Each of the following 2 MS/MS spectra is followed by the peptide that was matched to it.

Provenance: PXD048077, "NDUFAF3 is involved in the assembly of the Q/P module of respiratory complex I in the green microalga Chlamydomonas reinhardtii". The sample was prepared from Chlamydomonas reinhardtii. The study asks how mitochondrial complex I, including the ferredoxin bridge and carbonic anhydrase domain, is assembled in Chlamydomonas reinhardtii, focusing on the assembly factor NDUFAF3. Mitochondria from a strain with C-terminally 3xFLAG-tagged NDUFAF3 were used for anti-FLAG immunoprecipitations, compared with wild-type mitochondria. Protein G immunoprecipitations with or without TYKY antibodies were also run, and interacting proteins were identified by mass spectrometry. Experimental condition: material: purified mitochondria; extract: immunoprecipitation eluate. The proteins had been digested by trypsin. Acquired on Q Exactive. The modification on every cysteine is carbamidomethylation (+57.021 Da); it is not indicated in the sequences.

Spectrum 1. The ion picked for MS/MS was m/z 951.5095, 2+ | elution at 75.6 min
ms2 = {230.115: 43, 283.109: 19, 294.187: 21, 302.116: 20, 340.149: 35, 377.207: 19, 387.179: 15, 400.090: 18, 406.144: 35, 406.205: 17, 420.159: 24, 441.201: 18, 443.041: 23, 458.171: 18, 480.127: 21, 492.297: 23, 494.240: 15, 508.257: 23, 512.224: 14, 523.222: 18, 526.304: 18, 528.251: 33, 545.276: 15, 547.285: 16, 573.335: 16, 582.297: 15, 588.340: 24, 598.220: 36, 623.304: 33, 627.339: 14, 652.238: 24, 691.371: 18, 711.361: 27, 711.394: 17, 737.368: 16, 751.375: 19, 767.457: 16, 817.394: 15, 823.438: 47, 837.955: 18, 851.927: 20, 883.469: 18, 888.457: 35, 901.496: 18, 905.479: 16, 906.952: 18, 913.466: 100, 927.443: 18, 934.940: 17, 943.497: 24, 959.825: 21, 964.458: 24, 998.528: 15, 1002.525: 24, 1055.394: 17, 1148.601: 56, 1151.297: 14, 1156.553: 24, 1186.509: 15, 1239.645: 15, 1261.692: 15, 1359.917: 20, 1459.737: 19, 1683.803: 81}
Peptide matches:
- TQNPSIIFIDEIDAIGR (confidence 90%)
Elemental formula: C84H136N22O28; Species: Chlamydomonas reinhardtii; Measured neutral mass: 1901.004 Da
Fragment annotation: y8 at 888.457; y10 +FI at 1148.601; y11 +I at 1261.692; b2 +TQ at 230.115; b4 +NP at 441.201; b5 +S at 528.251; b8 +IIF at 901.496; y6-NH3 at 627.339; b6-H2O at 623.304; b8-H2O at 883.469

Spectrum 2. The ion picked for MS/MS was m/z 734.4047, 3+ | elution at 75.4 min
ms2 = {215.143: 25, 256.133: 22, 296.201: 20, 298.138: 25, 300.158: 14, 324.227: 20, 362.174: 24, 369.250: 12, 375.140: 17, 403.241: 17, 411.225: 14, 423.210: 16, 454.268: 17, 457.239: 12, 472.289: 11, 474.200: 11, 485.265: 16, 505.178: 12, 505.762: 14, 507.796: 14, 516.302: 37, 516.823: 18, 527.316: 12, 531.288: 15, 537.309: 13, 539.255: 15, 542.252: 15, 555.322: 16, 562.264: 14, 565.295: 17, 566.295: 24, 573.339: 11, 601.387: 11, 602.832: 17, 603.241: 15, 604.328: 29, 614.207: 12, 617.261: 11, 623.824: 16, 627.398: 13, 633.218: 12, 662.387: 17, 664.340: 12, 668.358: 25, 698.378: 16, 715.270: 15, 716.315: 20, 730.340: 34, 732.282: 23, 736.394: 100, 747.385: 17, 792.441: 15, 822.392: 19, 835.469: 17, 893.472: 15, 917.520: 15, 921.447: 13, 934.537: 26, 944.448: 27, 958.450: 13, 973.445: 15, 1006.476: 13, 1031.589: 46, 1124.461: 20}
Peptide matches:
- VLVENMEELLPVVYTPTVR (confidence 90%)
Elemental formula: C100H165N23O30S; Species: Chlamydomonas reinhardtii; Measured neutral mass: 2200.192 Da
Fragment annotation: y4 at 472.289; y5 +T at 573.339; y6 +Y at 736.394; y7 +V at 835.469; y8 +V at 934.537; y9 +P at 1031.589; y9(2+) at 516.302; b5 at 555.322; b8 +MEE at 944.448; y8-NH3 at 917.520; b5-H2O at 537.309; a5 at 527.316; internal-TPT at 300.158; internal-LLP at 324.227; internal-YTP at 362.174; internal-VENM at 474.200; internal-EELL at 485.265